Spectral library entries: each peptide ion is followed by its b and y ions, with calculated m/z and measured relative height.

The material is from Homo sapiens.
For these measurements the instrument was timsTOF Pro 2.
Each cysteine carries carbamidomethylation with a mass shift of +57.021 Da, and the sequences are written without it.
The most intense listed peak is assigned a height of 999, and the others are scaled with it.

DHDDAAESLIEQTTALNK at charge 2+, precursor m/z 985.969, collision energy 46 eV
261.16 401 y2
368.12 249 b3
374.24 507 y3
483.15 631 b4
546.32 473 y5
554.18 167 b5
625.22 373 b6
647.37 43 y6
754.26 311 b7
775.43 86 y7
841.30 258 b8
904.47 301 y8
954.38 339 b9
1017.56 325 y9
1067.46 478 b10
1196.51 999 b11
1217.67 239 y11
1346.72 196 y12
1417.75 182 y13

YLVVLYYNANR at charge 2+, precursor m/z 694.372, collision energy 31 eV
277.15 420 b2
376.22 284 b3
474.24 338 y4
475.29 374 b4
588.38 181 b5
637.31 755 y5
751.44 284 b6
800.37 999 y6
913.45 555 y7
914.50 193 b7
1012.52 115 y8
1111.59 812 y9
1224.67 247 y10

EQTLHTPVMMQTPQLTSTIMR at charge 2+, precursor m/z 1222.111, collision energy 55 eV
607.32 999 y5
609.30 710 b5
710.35 921 b6
821.45 328 y7
1037.51 749 b9
1046.57 336 y9
1537.75 320 y13

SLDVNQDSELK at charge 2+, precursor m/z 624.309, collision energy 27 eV
201.12 659 b2
260.20 225 y2
316.15 392 b3
415.22 244 b4
476.27 338 y4
529.26 310 b5
591.30 296 y5
657.32 631 b6
719.36 233 y6
772.35 214 b7
833.40 999 y7
932.47 409 y8
1047.50 187 y9
1160.58 340 y10

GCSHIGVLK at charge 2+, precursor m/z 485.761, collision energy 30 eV
416.29 715 y4
442.15 804 b4
612.26 617 b6
666.43 536 y6
711.32 999 b7
753.46 747 y7

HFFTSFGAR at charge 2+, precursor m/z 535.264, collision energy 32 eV
285.13 528 b2
303.18 243 y3
432.20 390 b3
450.25 440 y4
537.28 470 y5
620.28 35 b5
638.33 637 y6
785.39 999 y7
932.46 509 y8